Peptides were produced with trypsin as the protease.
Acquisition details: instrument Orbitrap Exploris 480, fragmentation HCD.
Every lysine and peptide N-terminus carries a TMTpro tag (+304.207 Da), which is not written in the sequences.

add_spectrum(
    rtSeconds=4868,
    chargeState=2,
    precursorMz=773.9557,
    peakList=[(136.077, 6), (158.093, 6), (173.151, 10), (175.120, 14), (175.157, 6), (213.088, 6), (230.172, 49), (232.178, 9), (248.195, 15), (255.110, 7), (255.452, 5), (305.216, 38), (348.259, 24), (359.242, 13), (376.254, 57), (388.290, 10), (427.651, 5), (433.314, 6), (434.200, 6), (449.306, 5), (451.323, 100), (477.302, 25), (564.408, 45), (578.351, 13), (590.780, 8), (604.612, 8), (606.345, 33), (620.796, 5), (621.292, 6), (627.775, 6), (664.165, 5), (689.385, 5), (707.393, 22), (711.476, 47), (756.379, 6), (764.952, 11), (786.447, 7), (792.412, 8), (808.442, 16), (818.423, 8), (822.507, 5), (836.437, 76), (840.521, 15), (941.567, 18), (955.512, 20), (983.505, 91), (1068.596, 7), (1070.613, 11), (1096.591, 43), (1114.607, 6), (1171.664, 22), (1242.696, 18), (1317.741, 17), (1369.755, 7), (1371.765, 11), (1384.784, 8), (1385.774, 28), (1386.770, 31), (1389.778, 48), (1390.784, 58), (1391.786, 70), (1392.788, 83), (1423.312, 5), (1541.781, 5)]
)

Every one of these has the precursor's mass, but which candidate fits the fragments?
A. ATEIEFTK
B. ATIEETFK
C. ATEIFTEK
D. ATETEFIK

Pick D, ATETEFIK. b and y ions with a match: 8 for A, 6 for B, 8 for C and 14 for D.

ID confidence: secure, 99%
Fragment ions:
451.32 → y1
564.41 → y2
711.48 → y3
840.52 → y4
941.57 → y5
1070.61 → y6
1171.66 → y7
376.25 → b1
477.30 → b2
606.35 → b3
707.39 → b4
836.44 → b5
983.51 → b6
1096.59 → b7
433.31 → y1-H2O
822.51 → y4-H2O
689.39 → b4-H2O
818.42 → b5-H2O
348.26 → a1
449.31 → a2
578.35 → a3
808.44 → a5
955.51 → a6
1068.60 → a7
764.95 → precursor-H2O 2+
305.22 → whole tag